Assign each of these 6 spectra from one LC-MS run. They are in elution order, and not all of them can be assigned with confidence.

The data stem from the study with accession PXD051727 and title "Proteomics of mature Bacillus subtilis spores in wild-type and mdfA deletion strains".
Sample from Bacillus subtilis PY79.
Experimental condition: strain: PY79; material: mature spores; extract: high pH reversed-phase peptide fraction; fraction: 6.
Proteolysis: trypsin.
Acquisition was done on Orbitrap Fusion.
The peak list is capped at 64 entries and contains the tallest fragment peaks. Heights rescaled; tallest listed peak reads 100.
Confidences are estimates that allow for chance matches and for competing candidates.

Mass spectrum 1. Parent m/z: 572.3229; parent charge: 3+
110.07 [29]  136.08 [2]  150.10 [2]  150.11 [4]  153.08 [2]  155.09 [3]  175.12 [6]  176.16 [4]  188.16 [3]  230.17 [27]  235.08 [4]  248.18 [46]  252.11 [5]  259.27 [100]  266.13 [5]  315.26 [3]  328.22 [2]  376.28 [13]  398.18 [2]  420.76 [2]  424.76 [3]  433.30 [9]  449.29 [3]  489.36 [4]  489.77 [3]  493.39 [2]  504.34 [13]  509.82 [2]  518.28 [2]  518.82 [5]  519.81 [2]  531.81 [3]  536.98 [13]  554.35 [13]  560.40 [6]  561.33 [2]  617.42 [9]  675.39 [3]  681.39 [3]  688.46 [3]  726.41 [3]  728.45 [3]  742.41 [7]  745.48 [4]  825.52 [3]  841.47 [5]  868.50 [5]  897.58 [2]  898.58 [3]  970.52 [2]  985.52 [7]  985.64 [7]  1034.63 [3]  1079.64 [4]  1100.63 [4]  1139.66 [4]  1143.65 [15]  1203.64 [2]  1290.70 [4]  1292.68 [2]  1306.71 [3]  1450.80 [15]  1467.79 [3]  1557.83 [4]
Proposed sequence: unidentified

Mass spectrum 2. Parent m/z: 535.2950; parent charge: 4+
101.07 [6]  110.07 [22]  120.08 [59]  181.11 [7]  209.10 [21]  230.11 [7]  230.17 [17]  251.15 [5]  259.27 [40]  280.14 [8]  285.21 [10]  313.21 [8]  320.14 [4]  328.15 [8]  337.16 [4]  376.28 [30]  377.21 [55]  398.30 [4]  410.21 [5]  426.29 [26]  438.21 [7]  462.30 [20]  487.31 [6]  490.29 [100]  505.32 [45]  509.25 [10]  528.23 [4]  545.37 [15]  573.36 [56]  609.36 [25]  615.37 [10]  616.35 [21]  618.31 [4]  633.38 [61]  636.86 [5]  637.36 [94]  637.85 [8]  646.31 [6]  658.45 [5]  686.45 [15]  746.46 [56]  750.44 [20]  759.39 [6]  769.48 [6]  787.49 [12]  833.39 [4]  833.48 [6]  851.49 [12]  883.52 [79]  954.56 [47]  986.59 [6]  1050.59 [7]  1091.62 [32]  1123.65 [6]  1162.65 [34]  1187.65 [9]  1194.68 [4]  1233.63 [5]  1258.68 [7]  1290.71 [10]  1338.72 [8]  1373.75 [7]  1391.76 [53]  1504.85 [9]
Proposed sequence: no peptide assigned
Seems to contain ions of: (tmt)-M(ox)LFITQAHAHLQEK(tmt) [z=4] - y1 (376.28); b2 (490.29); y2 (505.32); y3 (633.38); b3 (637.36); y4 (746.46); b4 (750.44); b5 (851.49); y5 (883.52); y6 (954.56); b7 (1050.59); y7 (1091.62); y8 (1162.65); b8 (1187.65); b9 (1258.68); y9 (1290.71); y10 (1391.76); y11 (1504.85)

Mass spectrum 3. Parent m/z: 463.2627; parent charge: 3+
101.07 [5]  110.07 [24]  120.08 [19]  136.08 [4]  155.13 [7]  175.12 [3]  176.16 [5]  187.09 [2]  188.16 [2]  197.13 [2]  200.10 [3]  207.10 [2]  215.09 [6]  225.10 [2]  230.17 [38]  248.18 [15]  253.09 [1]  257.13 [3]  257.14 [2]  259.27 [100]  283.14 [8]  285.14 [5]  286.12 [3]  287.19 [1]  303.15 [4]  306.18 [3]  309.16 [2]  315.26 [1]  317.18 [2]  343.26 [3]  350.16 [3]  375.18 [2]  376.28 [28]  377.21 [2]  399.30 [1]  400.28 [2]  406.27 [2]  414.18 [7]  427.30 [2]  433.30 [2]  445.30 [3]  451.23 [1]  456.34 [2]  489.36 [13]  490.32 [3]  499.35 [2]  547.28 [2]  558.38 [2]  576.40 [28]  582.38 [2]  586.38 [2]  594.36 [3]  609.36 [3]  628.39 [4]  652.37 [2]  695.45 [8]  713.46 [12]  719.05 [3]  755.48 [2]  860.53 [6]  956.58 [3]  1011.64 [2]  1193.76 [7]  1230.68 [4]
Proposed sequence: no reliable match

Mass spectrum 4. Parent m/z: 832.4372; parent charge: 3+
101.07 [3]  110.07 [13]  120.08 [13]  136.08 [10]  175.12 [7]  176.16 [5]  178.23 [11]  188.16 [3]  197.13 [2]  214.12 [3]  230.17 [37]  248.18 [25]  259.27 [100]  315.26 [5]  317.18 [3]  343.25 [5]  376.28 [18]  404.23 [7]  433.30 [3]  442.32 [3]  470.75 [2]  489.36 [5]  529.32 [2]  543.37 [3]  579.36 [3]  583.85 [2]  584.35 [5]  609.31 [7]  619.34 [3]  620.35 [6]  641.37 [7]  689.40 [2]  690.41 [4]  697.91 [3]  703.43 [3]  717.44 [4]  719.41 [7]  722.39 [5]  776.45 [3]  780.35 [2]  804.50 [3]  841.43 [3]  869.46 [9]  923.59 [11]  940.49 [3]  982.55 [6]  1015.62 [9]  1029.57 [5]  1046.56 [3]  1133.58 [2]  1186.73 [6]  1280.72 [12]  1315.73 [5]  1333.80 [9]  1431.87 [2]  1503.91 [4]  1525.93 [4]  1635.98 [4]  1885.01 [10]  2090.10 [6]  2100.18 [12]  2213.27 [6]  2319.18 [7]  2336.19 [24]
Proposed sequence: unknown

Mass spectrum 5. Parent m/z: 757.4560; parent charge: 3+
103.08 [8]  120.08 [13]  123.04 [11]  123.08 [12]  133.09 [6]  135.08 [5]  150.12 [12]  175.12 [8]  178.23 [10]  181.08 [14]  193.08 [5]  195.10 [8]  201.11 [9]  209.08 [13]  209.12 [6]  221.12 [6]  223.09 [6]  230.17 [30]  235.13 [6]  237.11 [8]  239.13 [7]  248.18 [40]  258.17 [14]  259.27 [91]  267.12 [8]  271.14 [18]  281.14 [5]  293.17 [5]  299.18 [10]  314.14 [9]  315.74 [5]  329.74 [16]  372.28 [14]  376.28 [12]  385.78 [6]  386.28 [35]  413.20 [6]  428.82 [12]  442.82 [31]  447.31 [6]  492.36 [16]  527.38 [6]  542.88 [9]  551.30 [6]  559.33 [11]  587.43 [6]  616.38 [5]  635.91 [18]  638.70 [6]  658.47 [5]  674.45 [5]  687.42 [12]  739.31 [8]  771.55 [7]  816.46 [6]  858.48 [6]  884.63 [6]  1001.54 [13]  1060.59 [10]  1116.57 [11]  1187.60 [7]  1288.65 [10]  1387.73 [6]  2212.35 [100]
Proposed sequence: no reliable match
Seems to contain ions of: (tmt)-K(tmt)ALIVTADANEAVALSAR [z=3] - y1 (175.12); y6 (616.38); b2 (658.47); y7 (687.42); b3 (771.55); y8 (816.46); b4 (884.63); y10 (1001.54); y11 (1116.57); y12 (1187.60); y13 (1288.65); y14 (1387.73)

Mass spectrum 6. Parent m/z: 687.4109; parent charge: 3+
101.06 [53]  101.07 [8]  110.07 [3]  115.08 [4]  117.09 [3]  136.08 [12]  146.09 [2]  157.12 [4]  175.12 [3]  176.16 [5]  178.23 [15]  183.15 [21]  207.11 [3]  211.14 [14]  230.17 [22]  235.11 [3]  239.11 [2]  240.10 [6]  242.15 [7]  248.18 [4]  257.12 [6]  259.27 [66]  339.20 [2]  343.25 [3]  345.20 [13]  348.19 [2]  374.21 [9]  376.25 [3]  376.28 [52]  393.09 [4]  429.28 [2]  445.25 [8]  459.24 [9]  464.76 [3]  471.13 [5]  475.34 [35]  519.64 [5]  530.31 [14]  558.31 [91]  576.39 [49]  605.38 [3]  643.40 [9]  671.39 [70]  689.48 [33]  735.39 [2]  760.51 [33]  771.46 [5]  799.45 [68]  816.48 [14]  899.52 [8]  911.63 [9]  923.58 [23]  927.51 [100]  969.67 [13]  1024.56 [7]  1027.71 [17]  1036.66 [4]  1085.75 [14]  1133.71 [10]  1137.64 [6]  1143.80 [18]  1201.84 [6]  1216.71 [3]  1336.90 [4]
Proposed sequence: unidentified